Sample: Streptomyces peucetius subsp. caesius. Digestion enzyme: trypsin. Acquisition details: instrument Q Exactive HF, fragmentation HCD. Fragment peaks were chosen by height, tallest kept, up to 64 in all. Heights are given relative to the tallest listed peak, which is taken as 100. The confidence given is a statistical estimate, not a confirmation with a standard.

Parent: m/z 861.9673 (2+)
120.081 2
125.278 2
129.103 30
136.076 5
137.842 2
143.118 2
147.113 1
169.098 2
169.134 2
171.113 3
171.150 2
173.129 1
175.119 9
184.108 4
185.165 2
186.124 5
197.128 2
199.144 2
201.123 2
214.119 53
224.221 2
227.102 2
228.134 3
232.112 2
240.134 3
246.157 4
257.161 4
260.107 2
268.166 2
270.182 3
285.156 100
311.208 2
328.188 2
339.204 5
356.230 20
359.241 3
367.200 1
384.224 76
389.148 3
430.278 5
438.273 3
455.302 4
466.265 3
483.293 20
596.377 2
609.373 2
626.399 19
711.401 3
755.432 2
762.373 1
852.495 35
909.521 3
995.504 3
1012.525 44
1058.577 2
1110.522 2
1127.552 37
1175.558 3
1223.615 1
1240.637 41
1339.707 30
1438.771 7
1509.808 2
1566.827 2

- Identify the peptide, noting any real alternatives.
  (+57.02)-VGAVVLDC(+57.02)PEPVALAR
Match probability: 85%
Could also be: other (15%)

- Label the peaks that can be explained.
  129.103 a1 | 143.118 int AV-CO | 169.134 int PV-CO | 171.113 int AV | 171.150 int VV-CO | 175.119 y1 | 186.124 a2 | 197.128 int PV | 199.144 int VV | 214.119 b2 | 227.102 int PE | 228.134 int GAV | 246.157 y2 | 257.161 a3 | 268.166 int PVA | 270.182 int AVV | 285.156 b3 | 328.188 int VLD | 356.230 a4 | 359.241 y3 | 384.224 b4 | 389.148 int LDC(+57.02) | 430.278 y4 | 455.302 a5 | 483.293 b5 | 596.377 b6 | 609.373 y6-NH3 | 626.399 y6 | 711.401 b7 | 852.495 y8 | 995.504 y9-NH3 | 1012.525 y9 | 1110.522 y10-NH3 | 1127.552 y10 | 1223.615 y11-NH3 | 1240.637 y11 | 1339.707 y12 | 1438.771 y13 | 1509.808 y14 | 1566.827 y15